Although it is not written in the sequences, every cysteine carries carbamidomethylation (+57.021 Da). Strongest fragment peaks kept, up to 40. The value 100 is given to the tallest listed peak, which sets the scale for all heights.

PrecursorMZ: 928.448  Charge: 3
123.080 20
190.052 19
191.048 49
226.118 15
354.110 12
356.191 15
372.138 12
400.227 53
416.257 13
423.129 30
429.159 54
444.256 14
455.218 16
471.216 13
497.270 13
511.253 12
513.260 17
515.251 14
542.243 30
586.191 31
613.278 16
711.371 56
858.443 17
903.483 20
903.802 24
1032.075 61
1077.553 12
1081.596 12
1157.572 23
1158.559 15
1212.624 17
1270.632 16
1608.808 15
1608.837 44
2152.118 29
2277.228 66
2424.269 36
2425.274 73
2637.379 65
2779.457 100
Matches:
* (carb)-M(ox)YSYVTEELPQLINANFPVDPQR | weak
What each peak is: {"b1": 191.048, "b2": 354.110, "y6++": 356.191, "y3": 400.227, "b3-H2O": 423.129, "y9-H2O++": 513.260, "y4": 515.251, "b4-H2O": 586.191, "y6": 711.371, "y7": 858.443, "y10": 1157.572, "y11": 1270.632, "y14": 1608.837}

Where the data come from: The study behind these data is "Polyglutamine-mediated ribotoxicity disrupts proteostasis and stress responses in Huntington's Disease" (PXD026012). The study's record names Homo sapiens and Mus musculus. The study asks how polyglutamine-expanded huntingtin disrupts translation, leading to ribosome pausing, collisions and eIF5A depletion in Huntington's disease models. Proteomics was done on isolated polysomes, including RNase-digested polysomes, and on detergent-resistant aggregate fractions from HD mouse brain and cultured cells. Sample details: method: HCD, Orbitrap MS/MS peak list (MaxQuant). Digest: trypsin. Where isotope peaks gave a fragment's charge, it was converted to its singly charged m/z.